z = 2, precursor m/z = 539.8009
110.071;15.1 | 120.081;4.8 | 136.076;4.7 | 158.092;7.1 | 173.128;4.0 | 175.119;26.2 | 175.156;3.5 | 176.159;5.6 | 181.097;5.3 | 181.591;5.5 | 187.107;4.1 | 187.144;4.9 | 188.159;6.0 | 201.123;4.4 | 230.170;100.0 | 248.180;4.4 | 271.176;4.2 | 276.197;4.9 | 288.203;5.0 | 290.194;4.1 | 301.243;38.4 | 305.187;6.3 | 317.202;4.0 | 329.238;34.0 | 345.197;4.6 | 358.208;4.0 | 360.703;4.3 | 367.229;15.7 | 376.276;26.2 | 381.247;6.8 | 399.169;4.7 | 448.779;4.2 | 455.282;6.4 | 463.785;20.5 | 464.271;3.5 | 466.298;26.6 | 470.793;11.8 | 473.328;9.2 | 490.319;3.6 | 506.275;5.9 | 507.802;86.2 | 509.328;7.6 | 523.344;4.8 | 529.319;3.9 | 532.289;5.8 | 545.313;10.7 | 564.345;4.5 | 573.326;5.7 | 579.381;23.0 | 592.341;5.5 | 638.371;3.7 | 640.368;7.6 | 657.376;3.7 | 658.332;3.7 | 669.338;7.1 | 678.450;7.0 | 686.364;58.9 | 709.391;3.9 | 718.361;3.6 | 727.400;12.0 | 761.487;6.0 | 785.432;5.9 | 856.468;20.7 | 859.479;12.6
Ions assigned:
cleaved tag	230.170
precursor-CH4SO 2+	507.802
y6-CH4SO	686.364
a1	301.243
b1	329.238
y1	175.119
b5-CH4SO	727.400
b3-CH4SO	509.328
b4-CH4SO	640.368
y1-NH3	158.092
y4	506.275
b3	573.326
y2	288.203
y2-NH3	271.176
y3-NH3	358.208
Suggested sequence: [TMT6plex]-VPM[Oxidation]MSLR - good, 95%
Share of listed intensity explained: 52% | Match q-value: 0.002 | Neutral mass: 1077.587 Da | Residues the ladder does not order: P2-M3, M4-S5

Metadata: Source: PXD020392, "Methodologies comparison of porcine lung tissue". Organism of origin: Sus scrofa domesticus. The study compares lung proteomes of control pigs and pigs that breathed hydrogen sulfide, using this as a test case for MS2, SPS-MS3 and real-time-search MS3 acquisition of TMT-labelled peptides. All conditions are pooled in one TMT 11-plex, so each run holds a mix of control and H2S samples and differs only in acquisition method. Cleaved with trypsin. These are HCD spectra acquired on Orbitrap Fusion Lumos.